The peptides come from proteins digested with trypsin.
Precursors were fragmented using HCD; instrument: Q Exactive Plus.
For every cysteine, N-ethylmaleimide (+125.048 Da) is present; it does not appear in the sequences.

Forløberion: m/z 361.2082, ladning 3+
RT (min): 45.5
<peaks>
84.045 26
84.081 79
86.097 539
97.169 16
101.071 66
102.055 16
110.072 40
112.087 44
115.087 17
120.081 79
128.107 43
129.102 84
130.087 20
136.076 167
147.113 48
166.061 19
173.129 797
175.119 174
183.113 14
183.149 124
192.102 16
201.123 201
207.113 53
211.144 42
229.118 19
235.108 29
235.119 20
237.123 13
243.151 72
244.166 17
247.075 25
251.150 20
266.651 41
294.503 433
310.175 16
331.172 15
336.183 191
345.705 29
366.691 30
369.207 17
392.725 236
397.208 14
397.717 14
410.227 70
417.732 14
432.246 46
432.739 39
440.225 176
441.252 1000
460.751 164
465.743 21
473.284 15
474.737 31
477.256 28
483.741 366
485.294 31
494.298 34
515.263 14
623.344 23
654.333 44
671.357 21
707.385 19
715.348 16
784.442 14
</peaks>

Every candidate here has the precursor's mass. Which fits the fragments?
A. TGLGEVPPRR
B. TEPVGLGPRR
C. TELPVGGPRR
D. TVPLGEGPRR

Select D (TVPLGEGPRR).

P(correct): 99%
Peaks accounted for: y8++ = 441.252, a2 = 173.129, immonium L/I = 86.097, y8+++ = 294.503, y7++ = 392.725, b2 = 201.123, y6++ = 336.183, int(EGPR) = 440.225, y1 = 175.119, int(PL-CO) = 183.149, y4++ = 243.151, y8-H2O++ = 432.246, y6-NH3 = 654.333, immonium R-NH3 = 112.087, int(PL) = 211.144, y8-NH3++ = 432.739, y4 = 485.294, immonium E-H2O = 84.045, y6 = 671.357, immonium E = 102.055, b2-H2O = 183.113, y7 = 784.442, int(PLGE) = 397.208